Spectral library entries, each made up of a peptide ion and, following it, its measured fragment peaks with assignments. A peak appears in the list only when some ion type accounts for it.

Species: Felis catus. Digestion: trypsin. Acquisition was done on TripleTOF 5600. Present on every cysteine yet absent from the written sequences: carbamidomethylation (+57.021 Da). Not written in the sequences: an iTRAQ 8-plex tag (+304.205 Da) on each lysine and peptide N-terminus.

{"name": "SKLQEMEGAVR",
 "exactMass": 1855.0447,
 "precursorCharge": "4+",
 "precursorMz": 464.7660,
 "peakList": [[104.055,10,"imm(M)"],[158.094,11,"y1-NH3"],[175.121,48,"y1"],[187.073,9,"int(EG)"],[257.163,15,"y2-NH3"],[258.110,18,"int(QE)"],[274.189,10,"y2"],[305.210,28,"intact tag"],[318.114,9,"int(MEG)"],[345.226,9,"y3"],[392.237,27,"b1"],[402.247,80,"y4"],[403.769,9,"b2-H2O++"],[513.275,13,"y5-H2O"],[531.290,69,"y5"],[662.327,32,"y6"],[773.361,11,"y7-H2O"],[791.370,24,"y7"],[796.539,28,"a2"],[824.543,100,"b2"],[902.403,9,"y8-NH3"],[909.630,14,"a3"],[937.620,31,"b3"],[1065.678,20,"b4"],[1194.725,14,"b5"]]}
Match confidence: 0.99

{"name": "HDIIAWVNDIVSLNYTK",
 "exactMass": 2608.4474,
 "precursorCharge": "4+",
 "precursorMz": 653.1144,
 "peakList": [[110.072,95,"imm(H)"],[159.092,79,"imm(W)"],[279.153,33,"b2++"],[305.215,49,"intact tag"],[427.748,37,"b5++"],[442.274,47,"b1"],[570.337,48,"b7++"],[642.381,33,"a3"],[715.415,42,"y3"],[783.466,80,"b4"],[854.511,100,"b5"],[1040.579,53,"b6"],[1368.720,92,"b9"]]}
Match confidence: 0.98

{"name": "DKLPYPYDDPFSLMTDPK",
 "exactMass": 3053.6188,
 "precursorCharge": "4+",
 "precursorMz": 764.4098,
 "peakList": [[104.053,13,"imm(M)"],[136.076,38,"imm(Y)"],[305.210,19,"intact tag"],[332.160,13,"int(PFS)"],[420.238,50,"b1"],[426.770,16,"b2++"],[451.315,60,"y1"],[548.371,30,"y2"],[800.941,14,"b8++"],[852.543,12,"b2"],[858.447,41,"b9++"],[937.622,10,"a3"],[965.623,44,"b3"],[1062.681,10,"b4"],[1197.736,33,"a5"],[1225.731,100,"b5"]]}
Match confidence: 0.99

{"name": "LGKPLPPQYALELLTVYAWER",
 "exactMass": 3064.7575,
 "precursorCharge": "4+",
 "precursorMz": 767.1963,
 "peakList": [[136.076,55,"imm(Y)"],[157.135,7,"int(AL-CO)"],[159.092,15,"imm(W)"],[173.130,9,"int(TV-CO)"],[175.119,29,"y1"],[185.128,7,"int(AL)"],[197.130,7,"int(LT-H2O)"],[201.124,8,"int(TV)"],[215.141,12,"int(LT)"],[226.119,13,"int(PQ)"],[235.107,8,"int(YA)"],[243.134,17,"int(LE)"],[287.136,9,"y2-NH3"],[304.160,8,"y2"],[305.211,12,"intact tag"],[323.171,44,"int(PPQ)"],[364.188,9,"int(TVY)"],[389.182,10,"int(PQY)"],[418.294,16,"b1"],[473.217,13,"y3-NH3"],[475.319,10,"b2"],[486.233,26,"int(PPQY)"],[490.245,20,"y3"],[561.271,29,"y4"],[724.341,96,"y5"],[823.412,35,"y6"],[907.614,43,"b3"],[924.461,100,"y7"],[926.482,9,"y15++"],[1037.553,59,"y8"],[1089.758,22,"a5"],[1117.757,33,"b5"],[1150.643,8,"y9"],[1214.807,10,"b6"],[1279.666,14,"y10"],[1439.919,79,"b8"],[1602.989,28,"b9"],[1674.024,57,"b10"],[1916.176,17,"b12"]]}
Match confidence: 0.99

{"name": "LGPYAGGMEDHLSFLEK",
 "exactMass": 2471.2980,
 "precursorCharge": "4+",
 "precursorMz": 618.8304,
 "peakList": [[104.055,2,"imm(M)"],[110.073,15,"imm(H)"],[136.077,6,"imm(Y)"],[155.082,5,"int(GP)"],[305.211,14,"intact tag"],[364.124,3,"int(EDH-H2O)"],[366.177,2,"int(DHL)"],[382.135,3,"int(EDH)"],[390.303,8,"a1"],[418.296,39,"b1"],[447.324,3,"a2"],[451.316,24,"y1"],[475.315,100,"b2"],[562.352,3,"y2-H2O"],[580.356,16,"y2"],[693.444,5,"y3"],[707.438,10,"a4"],[735.437,19,"b4"],[840.512,2,"y4"],[927.534,10,"y5"],[1040.637,3,"y6"],[1295.606,3,"b10"],[1614.776,4,"b13-H2O"],[1737.872,3,"y13"]]}
Match confidence: 0.99

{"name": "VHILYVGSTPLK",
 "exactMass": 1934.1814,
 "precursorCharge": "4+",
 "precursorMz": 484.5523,
 "peakList": [[110.073,49,"imm(H)"],[136.077,34,"imm(Y)"],[305.210,47,"intact tag"],[384.257,31,"b4++"],[404.281,66,"b1"],[451.319,100,"y1"],[541.337,40,"b2"],[564.394,20,"y2"],[654.425,45,"b3"],[661.454,13,"y3"],[767.498,12,"b4"],[930.579,21,"b5"],[1029.619,11,"b6"]]}
Match confidence: 0.99